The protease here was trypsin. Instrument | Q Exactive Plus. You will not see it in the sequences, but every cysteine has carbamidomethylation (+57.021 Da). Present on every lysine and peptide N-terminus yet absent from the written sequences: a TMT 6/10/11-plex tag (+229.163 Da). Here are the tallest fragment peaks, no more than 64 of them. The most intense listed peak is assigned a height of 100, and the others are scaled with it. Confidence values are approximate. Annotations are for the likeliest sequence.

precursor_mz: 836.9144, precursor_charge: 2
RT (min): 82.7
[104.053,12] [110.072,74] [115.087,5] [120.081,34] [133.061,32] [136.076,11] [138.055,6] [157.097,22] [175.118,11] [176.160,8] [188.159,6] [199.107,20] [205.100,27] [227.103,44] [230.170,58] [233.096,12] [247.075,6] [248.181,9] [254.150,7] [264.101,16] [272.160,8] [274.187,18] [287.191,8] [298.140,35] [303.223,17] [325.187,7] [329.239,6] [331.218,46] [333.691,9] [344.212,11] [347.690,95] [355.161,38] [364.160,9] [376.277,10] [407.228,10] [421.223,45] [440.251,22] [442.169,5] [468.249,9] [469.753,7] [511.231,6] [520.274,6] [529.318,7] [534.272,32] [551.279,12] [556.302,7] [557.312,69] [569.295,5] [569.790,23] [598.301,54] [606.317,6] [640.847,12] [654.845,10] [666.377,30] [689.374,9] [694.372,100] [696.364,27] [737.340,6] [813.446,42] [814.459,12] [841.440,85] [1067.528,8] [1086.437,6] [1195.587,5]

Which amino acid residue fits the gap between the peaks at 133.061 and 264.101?
Delta = 131.040; match: methionine (M) (residue mass 131.040).

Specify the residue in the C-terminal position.
N, that is, asparagine.

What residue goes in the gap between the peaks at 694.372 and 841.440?
That is a gap of 147.068, so it matches phenylalanine (F) (residue mass 147.068).

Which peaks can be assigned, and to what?
mz,ion
133.061,y(1) +N
264.101,y(2) +M
331.218,b(1) +T
557.312,b(3) +PE
694.372,b(4) +H
841.440,b(5) +F
469.753,b(6)++ +P
1067.528,b(7) +E
534.272,b(7)++
569.790,b(8)++ +A
1195.587,b(9) +G
598.301,b(9)++
654.845,b(10)++ +L
247.075,y(2)-NH3
696.364,b(11)-H2O++
303.223,a(1)
529.318,a(3)
666.377,a(4)
813.446,a(5)
199.107,PE-CO internal
205.100,TM-CO internal
227.103,PE internal
233.096,TM internal
254.150,GLT-H2O internal
272.160,GLT internal
298.140,PEA internal
355.161,PEAG internal
364.160,PEH internal
511.231,PEHF internal
569.295,PEAGLT internal
104.053,immonium M
110.072,immonium H
120.081,immonium F
230.170,tag ion

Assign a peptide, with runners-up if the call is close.
TPEHFPEAGLTMN (prob. 99%)

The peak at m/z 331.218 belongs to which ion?
That peak, m/z 331.218, is b(1): the first residue (T), charge 1+.

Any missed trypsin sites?
None were missed.